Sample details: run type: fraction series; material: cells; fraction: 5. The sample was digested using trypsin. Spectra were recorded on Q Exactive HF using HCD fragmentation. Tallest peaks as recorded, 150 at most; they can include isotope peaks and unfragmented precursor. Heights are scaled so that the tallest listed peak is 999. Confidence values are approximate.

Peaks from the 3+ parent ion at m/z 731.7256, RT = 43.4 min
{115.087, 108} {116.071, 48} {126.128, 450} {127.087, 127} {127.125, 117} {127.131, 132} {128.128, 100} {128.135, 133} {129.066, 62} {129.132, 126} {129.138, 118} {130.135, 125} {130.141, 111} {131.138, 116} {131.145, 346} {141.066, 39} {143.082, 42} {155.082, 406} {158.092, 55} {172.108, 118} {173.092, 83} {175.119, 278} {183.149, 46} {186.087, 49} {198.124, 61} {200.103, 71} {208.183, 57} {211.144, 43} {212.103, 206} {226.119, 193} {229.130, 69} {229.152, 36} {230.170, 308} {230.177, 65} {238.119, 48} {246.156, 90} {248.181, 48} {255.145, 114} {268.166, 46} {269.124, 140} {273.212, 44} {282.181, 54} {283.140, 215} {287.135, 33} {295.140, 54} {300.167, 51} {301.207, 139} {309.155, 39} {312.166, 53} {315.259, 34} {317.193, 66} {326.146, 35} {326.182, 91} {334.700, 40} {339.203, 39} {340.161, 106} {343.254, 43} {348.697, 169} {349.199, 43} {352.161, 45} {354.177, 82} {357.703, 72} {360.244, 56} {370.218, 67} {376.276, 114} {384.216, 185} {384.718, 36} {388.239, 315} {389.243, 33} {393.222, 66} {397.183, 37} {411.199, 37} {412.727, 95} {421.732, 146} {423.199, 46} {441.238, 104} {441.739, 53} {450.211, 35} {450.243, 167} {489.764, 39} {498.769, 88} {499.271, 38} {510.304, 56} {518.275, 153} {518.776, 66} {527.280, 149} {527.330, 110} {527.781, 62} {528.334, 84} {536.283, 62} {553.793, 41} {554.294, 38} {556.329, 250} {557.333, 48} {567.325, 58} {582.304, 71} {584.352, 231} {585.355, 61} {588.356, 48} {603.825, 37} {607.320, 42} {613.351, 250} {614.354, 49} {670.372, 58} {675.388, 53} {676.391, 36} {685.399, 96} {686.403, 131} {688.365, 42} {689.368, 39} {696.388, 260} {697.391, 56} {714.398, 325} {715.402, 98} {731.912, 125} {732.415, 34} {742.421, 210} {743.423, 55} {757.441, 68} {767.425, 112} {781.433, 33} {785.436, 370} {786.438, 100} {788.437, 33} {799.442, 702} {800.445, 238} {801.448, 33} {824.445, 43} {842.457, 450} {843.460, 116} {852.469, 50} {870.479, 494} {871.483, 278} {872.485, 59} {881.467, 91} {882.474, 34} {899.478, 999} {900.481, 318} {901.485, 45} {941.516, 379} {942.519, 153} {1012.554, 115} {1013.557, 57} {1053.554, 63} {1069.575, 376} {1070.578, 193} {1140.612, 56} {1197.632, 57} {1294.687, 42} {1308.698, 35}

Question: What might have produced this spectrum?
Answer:
1. (tmt)-ASPAGTAGGPGAGAAAGGTGPLAAR (prob. 99%)

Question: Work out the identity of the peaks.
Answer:
b9 899.478
y9 799.442
y10 870.479
reporter 126.128
b8 842.457
int(GP) 155.082
y11 941.516
y13 1069.575
b7 785.436
reporter 131.145
b6 714.398
b9+i 900.481
b2 388.239
whole tag 230.170
a9 871.483
y1 175.119
b6-H2O 696.388
b5 613.351
b4 556.329
y9+i 800.445
y6 584.352
int(AGGP) 283.140
y8 742.421
int(GGP) 212.103
y13+i 1070.578
int(PAG) 226.119
y11+i 942.519
int(GGPG) 269.124
b1 301.207
reporter 128.135
reporter 127.131
a6 686.403
int(GP-CO) 127.087
reporter 129.132
reporter 130.135
reporter 129.138
reporter 127.125
reporter 131.138
b8+i 843.460
y12 1012.554
b7-H2O 767.425
reporter 130.141
y5 527.330
int(AA-CO) 115.087
reporter 128.128
b7+i 786.438
b6+i 715.402
y7 685.399
b9-H2O 881.467
y2 246.156
a4 528.334
int(TA) 173.092
int(PGAGA) 354.177
int(AGA) 200.103
y2-NH3 229.130
a7 757.441
y3 317.193
b11 1053.554
int(AG) 129.066
a5 585.355
a9+i 872.485
y6-NH3 567.325
y12+i 1013.557
y15 1197.632
b6-H2O+i 697.391
a2 360.244
y14 1140.612
y5-NH3 510.304
y1-NH3 158.092
y8+i 743.423
int(PLA) 282.181
y3-NH3 300.167
y10-H2O 852.469
b5+i 614.354
int(AGG) 186.087
b4+i 557.333
int(PL-CO) 183.149
int(GPL) 268.166
b9+2i 901.485
a1 273.212
b8-H2O 824.445
int(PL) 211.144
int(AA) 143.082
y16 1294.687
int(GPLA) 339.203
b9-H2O+i 882.474
y9+2i 801.448
b2+i 389.243
int(GTAG) 287.135
y9-H2O 781.433

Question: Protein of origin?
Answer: Transcription initiation factor TFIID subunit 10 (TAF10, Q12962), residues 43 to 67.

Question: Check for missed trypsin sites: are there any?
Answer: Zero missed sites.